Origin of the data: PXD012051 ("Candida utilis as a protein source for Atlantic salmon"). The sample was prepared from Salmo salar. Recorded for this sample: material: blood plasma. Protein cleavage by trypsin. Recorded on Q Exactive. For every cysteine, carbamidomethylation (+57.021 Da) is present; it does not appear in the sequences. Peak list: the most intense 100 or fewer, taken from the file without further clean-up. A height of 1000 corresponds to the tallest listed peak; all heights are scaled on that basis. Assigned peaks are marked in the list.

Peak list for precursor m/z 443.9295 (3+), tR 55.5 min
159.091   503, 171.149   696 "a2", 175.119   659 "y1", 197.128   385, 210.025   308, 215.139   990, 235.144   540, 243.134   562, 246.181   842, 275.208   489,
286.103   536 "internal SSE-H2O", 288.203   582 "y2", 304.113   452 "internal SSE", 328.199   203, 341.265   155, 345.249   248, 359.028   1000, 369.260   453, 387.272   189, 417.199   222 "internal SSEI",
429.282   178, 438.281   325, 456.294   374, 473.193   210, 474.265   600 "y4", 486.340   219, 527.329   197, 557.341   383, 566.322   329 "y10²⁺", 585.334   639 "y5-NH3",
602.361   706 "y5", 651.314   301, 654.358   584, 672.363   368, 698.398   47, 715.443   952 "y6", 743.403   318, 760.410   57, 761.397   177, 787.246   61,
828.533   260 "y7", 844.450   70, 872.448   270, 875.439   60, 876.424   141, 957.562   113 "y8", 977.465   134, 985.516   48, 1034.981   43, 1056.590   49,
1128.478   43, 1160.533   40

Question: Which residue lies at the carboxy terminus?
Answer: It is arginine (R).

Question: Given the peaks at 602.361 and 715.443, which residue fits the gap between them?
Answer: Gap of 113.082 observed, consistent with residue mass 113.084 for leucine or isoleucine (L/I).

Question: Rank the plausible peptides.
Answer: VVSSEILKGELR (0.99)

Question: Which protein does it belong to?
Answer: Apolipoprotein D (apoda.1, A0A1S3QZH9), residues 75 to 86.

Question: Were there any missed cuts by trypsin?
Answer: 1 missed: after K8.

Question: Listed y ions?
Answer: y1, y2, y4, y5, y6, y7, y8 and y10.

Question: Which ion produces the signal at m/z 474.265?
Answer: The signal at m/z 474.265 corresponds to y4, namely the last 4 residues (GELR), charge 1+.